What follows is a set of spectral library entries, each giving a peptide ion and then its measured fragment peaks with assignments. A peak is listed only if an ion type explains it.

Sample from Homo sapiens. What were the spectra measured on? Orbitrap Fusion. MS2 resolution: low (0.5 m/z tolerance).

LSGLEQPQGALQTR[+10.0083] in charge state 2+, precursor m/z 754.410
(173.10;76) a2; (185.09;162) y1; (201.14;112) b2; (258.08;251) b3; (286.15;81) y2;
(343.23;153) a4; (354.12;70) b4-NH3; (371.12;73) b4; (414.21;72) y3; (500.24;73) b5;
(527.29;102) y4; (610.24;89) b6-H2O; (654.34;91) y12^2; (655.40;132) y6; (745.56;77) precursor-H2O^2;
(862.43;112) y8-H2O; (880.46;1000) y8; (881.42;425) y8+i; (991.49;131) y9-NH3; (1008.45;278) y9;
(1009.46;79) y9+i; (1137.55;214) y10; (1138.60;99) y10+i
Match probability: 0.99

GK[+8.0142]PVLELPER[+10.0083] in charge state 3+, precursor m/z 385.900
(185.14;1000) y1; (194.13;137) b2; (296.12;96) y2-H2O; (314.18;204) y2; (372.19;73) b4-H2O;
(373.18;132) b7^2 or b4-NH3; (390.24;111) b4; (411.24;946) y3; (412.19;141) y3+i; (524.26;233) y4;
(653.26;92) y5
Match probability: 0.99